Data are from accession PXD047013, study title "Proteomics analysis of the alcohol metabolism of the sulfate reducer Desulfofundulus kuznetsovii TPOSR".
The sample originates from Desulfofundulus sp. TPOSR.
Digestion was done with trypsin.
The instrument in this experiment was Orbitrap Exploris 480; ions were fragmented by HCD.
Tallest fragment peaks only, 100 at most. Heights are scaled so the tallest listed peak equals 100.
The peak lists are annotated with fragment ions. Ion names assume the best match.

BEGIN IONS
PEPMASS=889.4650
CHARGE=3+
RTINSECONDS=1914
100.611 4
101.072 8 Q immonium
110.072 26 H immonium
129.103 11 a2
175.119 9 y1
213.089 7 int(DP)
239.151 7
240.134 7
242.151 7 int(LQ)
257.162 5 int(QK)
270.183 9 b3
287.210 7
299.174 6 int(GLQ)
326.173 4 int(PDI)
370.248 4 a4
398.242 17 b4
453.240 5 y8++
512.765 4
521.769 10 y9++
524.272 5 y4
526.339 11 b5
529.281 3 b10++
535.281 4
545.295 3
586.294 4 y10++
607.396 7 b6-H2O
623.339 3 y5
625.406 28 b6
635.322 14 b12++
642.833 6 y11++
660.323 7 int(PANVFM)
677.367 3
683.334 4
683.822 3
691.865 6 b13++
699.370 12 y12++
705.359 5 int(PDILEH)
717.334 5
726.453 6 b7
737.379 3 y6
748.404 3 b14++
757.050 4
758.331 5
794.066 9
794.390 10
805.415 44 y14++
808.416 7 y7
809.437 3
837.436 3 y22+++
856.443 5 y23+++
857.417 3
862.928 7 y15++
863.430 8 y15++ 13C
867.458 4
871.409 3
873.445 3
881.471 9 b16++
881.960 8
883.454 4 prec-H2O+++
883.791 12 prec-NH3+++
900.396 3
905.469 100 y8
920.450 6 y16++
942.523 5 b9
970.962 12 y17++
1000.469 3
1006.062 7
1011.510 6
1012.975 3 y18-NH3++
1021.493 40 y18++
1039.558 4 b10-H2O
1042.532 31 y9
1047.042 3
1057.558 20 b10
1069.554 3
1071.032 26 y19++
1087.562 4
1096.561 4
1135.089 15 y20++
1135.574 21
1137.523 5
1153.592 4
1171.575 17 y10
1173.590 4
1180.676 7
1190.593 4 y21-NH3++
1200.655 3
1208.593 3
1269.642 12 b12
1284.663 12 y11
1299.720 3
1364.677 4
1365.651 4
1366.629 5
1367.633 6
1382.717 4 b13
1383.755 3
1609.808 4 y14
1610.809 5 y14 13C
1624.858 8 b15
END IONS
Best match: VGLQKVTTDDPDILEHPANVFMAR
Reliability: 0.99
Elemental formula: C117H188N32O37S
Error: +7.4 ppm
Backbone bonds with an ion: 20 of 23
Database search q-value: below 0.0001
Order not shown by the fragments: P11-D12, F21-A23